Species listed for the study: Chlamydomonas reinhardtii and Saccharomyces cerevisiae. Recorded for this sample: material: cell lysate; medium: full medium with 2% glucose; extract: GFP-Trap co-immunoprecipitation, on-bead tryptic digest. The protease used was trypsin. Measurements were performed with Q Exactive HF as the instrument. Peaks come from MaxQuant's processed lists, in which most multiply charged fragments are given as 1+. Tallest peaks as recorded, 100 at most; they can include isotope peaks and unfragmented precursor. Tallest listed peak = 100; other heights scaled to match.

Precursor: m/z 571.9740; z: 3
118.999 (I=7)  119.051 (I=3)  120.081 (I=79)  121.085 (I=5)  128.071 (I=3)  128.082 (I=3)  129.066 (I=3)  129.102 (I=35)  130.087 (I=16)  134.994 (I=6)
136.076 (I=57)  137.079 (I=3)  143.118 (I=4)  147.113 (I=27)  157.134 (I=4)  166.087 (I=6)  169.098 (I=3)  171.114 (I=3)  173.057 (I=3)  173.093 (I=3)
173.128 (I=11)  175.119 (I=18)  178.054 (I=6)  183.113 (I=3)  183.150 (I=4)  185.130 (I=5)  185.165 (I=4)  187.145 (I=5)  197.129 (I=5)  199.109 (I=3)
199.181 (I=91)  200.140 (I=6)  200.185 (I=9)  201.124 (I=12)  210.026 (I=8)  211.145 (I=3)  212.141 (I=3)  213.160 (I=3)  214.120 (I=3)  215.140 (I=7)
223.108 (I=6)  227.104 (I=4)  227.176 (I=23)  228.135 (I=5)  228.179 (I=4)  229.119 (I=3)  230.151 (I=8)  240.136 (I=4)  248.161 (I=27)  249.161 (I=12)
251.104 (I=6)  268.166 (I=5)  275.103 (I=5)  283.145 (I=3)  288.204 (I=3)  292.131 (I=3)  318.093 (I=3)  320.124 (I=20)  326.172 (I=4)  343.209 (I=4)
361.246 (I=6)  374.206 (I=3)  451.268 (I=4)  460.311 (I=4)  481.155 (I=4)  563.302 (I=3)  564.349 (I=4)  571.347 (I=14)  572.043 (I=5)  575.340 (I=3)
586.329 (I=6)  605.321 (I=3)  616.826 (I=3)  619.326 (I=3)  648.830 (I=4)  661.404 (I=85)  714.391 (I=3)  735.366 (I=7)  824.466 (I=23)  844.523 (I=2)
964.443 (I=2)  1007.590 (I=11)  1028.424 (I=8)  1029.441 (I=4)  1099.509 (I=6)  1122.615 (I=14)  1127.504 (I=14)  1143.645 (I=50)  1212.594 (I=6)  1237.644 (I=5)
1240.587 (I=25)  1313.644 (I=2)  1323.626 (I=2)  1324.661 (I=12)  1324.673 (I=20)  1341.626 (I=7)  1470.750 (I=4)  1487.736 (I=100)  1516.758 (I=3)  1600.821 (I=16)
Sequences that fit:
1. IIYSDDYLRDVLTK	99%
PTMs: none
Formula: C78H124N18O25
Explained intensity: 44%
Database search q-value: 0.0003
Precursor neutral mass: 1712.900 Da
Ions assigned:
129.102  y1-H2O
130.087  y1-NH3
136.076  immonium Y
137.079  immonium Y M+1
147.113  y1
199.181  a2
200.185  a2 M+1
227.176  b2
228.179  b2 M+1
230.151  y2-H2O
248.161  y2
318.093  internal-SDD
361.246  y3
460.311  y4
481.155  internal-YSDD
575.340  y5
619.326  y10++
735.366  y12-H2O++
844.523  y7
1007.590  y8
1122.615  y9
1237.644  y10
1324.673  y11
1487.736  y12
1600.821  y13